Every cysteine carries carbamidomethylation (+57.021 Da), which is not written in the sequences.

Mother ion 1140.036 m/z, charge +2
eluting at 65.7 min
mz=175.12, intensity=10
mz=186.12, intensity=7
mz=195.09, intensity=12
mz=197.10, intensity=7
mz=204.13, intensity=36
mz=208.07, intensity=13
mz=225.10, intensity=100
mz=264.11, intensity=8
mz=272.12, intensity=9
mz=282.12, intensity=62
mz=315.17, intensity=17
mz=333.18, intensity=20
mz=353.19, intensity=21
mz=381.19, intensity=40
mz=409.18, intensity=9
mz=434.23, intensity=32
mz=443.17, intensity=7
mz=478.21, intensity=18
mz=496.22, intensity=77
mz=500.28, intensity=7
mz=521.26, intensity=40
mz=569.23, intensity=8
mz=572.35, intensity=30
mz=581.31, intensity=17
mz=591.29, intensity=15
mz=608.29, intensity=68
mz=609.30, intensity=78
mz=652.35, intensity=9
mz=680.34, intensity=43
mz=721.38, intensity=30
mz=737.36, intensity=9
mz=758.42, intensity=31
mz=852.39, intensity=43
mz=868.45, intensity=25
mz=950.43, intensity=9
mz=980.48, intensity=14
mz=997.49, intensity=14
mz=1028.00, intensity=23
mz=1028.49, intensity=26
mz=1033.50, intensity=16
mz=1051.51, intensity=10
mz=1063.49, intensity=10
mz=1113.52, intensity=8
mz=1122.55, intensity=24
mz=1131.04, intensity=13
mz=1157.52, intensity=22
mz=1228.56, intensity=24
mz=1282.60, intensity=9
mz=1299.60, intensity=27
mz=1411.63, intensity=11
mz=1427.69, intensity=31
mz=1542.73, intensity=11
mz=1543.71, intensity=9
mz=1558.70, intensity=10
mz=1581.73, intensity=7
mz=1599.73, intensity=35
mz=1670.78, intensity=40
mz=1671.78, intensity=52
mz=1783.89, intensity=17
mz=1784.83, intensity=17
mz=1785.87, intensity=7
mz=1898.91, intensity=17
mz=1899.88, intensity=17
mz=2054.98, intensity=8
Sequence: SHGVDIAGDKAACEFLSSTEGK 99%
Formula: C95H151N27O36S; Theoretical neutral mass: 2278.0536 Da; Intensity explained: 85%; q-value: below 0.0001
Peaks accounted for: 186.12: y2-H2O; 195.09: internal HG; 197.10: a2; 204.13: y2; 225.10: b2; 264.11: b3-H2O; 272.12: internal GVD; 282.12: b3; 315.17: y3-H2O; 333.18: y3; 353.19: a4; 381.19: b4; 409.18: internal HGVD; 434.23: y4; 478.21: b5-H2O; 496.22: b5; 521.26: y5; 581.31: a6; 591.29: b6-H2O; 608.29: y6; 609.30: b6; 652.35: a7; 680.34: b7; 721.38: y7; 737.36: b8; 852.39: b9; 868.45: y8; 980.48: b10; 997.49: y9; 1028.00: y20 2+; 1033.50: b11-H2O; 1051.51: b11; 1122.55: b12; 1131.04: parent-H2O 2+; 1157.52: y10; 1228.56: y11; 1282.60: b13; 1299.60: y12; 1411.63: b14; 1427.69: y13; 1542.73: y14; 1558.70: b15; 1581.73: y15-H2O; 1599.73: y15; 1670.78: y16; 1671.78: b16; 1898.91: y18; 2054.98: y20

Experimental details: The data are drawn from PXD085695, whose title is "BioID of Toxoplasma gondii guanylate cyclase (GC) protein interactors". Origin (species): Toxoplasma gondii RH. Conditions of this sample: strain: RH; material: tachyzoites (purified from human foreskin fibroblasts); treatment: biotin 160 µM; time: 18 h; medium: D10 medium on human foreskin fibroblasts; extract: streptavidin pull-down of biotinylated proteins, on-bead trypsin digest. Digestion protease: trypsin. Acquisition was done on Q Exactive.